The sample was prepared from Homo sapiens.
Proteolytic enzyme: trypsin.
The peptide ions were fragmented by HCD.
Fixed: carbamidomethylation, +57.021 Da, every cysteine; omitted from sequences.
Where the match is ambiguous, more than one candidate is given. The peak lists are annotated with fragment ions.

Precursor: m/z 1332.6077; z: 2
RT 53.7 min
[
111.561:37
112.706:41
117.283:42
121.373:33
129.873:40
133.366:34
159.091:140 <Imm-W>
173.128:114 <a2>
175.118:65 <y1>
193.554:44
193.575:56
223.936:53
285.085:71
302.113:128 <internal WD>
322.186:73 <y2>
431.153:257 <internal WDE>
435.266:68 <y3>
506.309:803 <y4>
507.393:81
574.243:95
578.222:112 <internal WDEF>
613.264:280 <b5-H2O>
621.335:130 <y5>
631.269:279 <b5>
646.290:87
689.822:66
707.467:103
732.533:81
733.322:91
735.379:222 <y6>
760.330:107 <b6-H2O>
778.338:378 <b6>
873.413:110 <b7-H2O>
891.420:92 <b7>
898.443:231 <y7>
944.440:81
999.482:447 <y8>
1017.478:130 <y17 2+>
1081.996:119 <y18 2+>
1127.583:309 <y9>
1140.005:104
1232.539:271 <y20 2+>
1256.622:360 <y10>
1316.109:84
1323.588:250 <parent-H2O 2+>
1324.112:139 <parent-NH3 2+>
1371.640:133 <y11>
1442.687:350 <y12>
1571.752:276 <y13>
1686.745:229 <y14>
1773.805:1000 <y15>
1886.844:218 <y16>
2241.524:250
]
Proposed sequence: SIWDEFISDEADEKTYNDALFR
P(correct): 99%
Formula: C119H170N28O42
Monoisotopic mass: 2663.2027 Da
Precursor mass error: -0.7 ppm
Matched intensity: 83%
Backbone bonds with an ion: 19 of 21
Protein match: Claudin domain-containing protein 1 (CLDND1, Q9NY35)
Location: 49-70
Protein's organism: Homo sapiens
Observed mass: 2663.201 Da